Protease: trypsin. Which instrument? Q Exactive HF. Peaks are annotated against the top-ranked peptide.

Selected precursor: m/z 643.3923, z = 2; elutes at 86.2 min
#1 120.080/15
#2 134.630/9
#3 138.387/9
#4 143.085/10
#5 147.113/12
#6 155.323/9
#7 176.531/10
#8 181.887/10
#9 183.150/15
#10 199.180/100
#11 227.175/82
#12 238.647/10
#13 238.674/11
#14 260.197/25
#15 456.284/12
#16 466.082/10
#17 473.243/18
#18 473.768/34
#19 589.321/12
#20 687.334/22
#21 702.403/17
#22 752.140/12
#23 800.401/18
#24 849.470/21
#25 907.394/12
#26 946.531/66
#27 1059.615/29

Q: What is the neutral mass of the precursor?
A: The expression (m/z − 1.00728) × 2 evaluates to 1284.770 Da.

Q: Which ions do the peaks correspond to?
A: 147.113 (y1) | 260.197 (y2) | 589.321 (y5) | 702.403 (y6) | 849.470 (y7) | 946.531 (y8) | 473.768 (y8^2+) | 1059.615 (y9) | 227.175 (b2) | 456.284 (y4-H2O) | 199.180 (a2) | 473.243 (int(PFLD)) | 687.334 (int(PFLDVD)) | 120.080 (Imm-F)

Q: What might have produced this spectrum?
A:
1) LILPFLDVDLK, near certain, 99%

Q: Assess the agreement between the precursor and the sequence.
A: A theoretical m/z of 643.3919 puts the error at +0.6 ppm.

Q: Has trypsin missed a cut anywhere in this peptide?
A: Missed cleavages: none.

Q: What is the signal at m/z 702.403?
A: That peak, m/z 702.403, is y6: the last 6 residues (LDVDLK), charge 1+.